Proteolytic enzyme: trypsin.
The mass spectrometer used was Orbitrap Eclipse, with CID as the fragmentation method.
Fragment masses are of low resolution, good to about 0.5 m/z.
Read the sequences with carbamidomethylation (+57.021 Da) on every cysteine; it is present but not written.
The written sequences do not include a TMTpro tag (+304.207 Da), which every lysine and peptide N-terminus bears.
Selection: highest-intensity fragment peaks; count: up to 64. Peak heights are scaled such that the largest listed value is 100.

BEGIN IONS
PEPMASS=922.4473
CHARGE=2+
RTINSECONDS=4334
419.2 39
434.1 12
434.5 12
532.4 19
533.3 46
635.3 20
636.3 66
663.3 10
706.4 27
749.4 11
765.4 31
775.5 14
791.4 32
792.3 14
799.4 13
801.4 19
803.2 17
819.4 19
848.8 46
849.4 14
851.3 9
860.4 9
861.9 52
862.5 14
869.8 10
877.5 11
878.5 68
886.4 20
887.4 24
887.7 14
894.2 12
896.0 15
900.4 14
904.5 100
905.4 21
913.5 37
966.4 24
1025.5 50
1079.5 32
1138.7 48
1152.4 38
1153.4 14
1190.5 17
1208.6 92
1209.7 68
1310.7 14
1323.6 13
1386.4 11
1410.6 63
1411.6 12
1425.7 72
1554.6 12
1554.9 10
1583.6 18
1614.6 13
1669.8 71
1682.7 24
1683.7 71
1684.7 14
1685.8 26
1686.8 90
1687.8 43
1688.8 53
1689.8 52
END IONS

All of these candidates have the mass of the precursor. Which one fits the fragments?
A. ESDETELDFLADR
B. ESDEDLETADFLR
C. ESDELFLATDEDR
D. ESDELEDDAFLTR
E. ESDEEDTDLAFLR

Answer: C (ESDELFLATDEDR). Looking at matched b and y ions, we get 10 for A, 9 for B, 19 for C, 11 for D and 9 for E.

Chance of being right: 99%
Matched peaks: 1208.6: y10, 1425.7: b10, 1669.8: b12, 878.5: b5, 636.3: b3, 1410.6: y12, 1025.5: b6, 1138.7: b7, 419.2: y3, 913.5: prec-H2O++, 1079.5: y9, 765.4: b4, 706.4: y6, 966.4: y8, 635.3: y5, 801.4: y7-H2O, 819.4: y7, 1190.5: y10-H2O, 1310.7: b9, 1323.6: y11, 1411.6: y12 iso1, 434.1: b1, 860.4: b5-H2O